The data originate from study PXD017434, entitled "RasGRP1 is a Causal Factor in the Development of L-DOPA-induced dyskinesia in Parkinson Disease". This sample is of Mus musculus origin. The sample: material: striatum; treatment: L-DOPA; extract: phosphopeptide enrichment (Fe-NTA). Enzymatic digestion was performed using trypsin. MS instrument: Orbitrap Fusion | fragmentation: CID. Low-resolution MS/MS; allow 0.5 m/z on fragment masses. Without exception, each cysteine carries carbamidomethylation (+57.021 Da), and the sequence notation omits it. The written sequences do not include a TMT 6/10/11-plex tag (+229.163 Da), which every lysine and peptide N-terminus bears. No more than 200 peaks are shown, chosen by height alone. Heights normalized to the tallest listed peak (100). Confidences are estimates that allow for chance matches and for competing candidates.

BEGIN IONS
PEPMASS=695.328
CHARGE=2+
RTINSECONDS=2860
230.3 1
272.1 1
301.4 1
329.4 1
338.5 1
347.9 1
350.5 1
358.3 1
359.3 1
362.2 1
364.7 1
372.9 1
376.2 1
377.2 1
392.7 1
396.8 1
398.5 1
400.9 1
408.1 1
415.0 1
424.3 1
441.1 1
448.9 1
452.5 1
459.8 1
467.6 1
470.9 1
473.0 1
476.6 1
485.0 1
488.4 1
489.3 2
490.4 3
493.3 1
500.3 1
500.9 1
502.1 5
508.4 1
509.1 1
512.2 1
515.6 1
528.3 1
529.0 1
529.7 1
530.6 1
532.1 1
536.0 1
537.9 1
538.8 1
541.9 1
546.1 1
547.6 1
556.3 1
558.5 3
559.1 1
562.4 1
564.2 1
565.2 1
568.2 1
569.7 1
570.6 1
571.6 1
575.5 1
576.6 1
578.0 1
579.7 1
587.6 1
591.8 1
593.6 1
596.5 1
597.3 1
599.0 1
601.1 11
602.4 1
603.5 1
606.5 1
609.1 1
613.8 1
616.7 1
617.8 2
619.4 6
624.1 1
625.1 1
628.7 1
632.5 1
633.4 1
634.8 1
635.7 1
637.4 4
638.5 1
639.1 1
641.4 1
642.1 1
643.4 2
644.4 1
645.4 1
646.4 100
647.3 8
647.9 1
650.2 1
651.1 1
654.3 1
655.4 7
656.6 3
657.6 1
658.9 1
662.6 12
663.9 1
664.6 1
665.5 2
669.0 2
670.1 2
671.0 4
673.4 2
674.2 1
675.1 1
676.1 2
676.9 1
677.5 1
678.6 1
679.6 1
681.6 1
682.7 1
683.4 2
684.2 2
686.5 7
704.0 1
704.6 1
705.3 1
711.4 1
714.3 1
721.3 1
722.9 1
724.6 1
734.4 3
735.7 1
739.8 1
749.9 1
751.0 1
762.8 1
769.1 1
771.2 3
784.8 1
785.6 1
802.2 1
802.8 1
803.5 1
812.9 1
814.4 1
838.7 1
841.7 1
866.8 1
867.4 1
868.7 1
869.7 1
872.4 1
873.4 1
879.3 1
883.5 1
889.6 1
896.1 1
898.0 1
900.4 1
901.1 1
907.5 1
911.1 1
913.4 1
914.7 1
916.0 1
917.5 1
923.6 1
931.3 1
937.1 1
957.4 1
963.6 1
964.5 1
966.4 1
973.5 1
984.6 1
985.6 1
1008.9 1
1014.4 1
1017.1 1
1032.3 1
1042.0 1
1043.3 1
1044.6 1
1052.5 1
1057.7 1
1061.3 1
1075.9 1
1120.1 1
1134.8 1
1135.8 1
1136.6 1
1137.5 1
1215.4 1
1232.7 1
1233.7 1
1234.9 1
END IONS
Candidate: VCS[+79.9663]DEGGK
ID confidence: confident, 99%
Next best: none
Mods: phosphorylation on S3 | Share of listed intensity explained: 43% | Cleavages seen: 3 of 7 | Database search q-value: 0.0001 | Protein match: VPS9 domain-containing protein 1 (Vps9d1, Q8C190) | Precursor neutral mass: 1388.641 Da | Order not shown by the fragments: V1-S3, G6-K8
Labelled peaks:
  490.4 y3
  558.5 b3-98
  619.4 y4
  646.4 p-98^2+
  686.5 p-18^2+
  734.4 y5
  771.2 b4